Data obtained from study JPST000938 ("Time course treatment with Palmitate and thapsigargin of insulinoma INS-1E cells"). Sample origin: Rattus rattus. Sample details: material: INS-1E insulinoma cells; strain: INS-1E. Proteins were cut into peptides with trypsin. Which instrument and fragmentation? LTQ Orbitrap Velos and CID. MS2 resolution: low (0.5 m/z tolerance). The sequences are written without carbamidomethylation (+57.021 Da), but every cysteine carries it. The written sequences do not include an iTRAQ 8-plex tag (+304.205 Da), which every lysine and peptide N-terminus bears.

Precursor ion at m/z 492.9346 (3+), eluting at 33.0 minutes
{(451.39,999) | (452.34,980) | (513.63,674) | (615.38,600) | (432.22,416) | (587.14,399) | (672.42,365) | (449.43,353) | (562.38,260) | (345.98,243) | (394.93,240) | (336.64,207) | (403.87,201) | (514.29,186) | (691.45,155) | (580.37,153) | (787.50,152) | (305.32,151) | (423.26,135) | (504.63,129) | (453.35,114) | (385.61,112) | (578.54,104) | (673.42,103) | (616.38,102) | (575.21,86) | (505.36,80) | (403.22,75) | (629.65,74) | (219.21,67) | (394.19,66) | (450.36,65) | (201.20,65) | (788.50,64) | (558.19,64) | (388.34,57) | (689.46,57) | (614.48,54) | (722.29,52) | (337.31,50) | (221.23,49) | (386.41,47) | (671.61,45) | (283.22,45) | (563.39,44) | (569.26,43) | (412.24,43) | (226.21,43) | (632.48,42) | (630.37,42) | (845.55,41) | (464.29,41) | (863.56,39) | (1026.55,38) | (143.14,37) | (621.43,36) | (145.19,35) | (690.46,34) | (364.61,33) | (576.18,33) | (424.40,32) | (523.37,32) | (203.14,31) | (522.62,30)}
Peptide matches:
* FYGDQE(-18.01)K | very weak, 20%
* FYGD(-18.01)QEK | very weak, 15%
Localization is not certain.
Measured neutral mass: 1475.782 Da
Peak labels, assuming the first:
ion	m/z
y_1 +K	451.39
y_1(2+)	226.21
y_2 +E(-18.01)	562.38
y_3(2+) +Q	345.98
y_4(2+) +D	403.22
y_5(2+) +G	432.22
b_2 +FY	615.38
b_3 +G	672.42
b_6 +DQE(-18.01)	1026.55
b_5-H2O(2+)	449.43
y_6(2+) or b_6(2+)	513.63
b_4 or y_4-H2O	787.50
y_2 M+1	563.39
b_2 M+1	616.38